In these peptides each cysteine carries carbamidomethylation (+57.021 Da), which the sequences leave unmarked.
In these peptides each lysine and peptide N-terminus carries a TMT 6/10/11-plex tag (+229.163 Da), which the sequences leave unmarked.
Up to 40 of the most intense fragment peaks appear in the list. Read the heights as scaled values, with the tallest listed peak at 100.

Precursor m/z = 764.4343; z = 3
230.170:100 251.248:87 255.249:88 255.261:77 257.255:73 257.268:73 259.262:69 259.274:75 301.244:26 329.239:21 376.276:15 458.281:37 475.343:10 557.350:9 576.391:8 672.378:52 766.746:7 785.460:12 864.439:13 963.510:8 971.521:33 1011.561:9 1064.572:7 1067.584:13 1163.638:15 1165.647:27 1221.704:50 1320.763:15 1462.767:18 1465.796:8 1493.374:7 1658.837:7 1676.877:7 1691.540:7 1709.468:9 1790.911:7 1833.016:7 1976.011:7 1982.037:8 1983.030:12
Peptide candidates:
#1 VEVDLADVPIGENLTVK and a sodium ion in place of a proton (+21.982 Da), position not fixed by the fragments [probable, 90%]
Source protein: Ubiquinol-cytochrome c reductase iron-sulfur subunit (MGAL_10B082079, A0A8B6CGQ6)
Residues: 195-211
Organism: Mytilus galloprovincialis
Labelled peaks:
230.170 100 intact tag
251.248 87 ?
255.249 88 ?
255.261 77 ?
257.255 73 ?
257.268 73 ?
259.262 69 ?
259.274 75 ?
301.244 26 a1+
329.239 21 b1+
376.276 15 y1+
458.281 37 b2+
475.343 10 y2+
557.350 9 b3+
576.391 8 y3+
672.378 52 b4+
766.746 7 ?
785.460 12 b5+
864.439 13 ?
963.510 8 ?
971.521 33 b7+
1011.561 9 y7+
1064.572 7 ?
1067.584 13 ?
1163.638 15 ?
1165.647 27 ?
1221.704 50 y9+
1320.763 15 y10+
1462.767 18 ?
1465.796 8 ?
1493.374 7 ?
1658.837 7 ?
1676.877 7 ?
1691.540 7 ?
1709.468 9 ?
1790.911 7 ?
1833.016 7 ?
1976.011 7 ?
1982.037 8 ?
1983.030 12 ?

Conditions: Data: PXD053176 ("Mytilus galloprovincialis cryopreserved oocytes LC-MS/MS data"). The sample originates from Mytilus galloprovincialis. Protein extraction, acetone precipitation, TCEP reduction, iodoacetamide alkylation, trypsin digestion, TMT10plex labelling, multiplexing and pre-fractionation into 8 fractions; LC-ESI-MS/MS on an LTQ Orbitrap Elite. Sample conditions: material: oocytes; multiplexed conditions: seawater control, DMSO 1.5 M, ethylene glycol 1.5 M, each cryoprotectant with flash freezing or monitored slow freezing; fraction: 4. Proteins were digested with trypsin. The experiment used LTQ Orbitrap Elite as its mass spectrometer.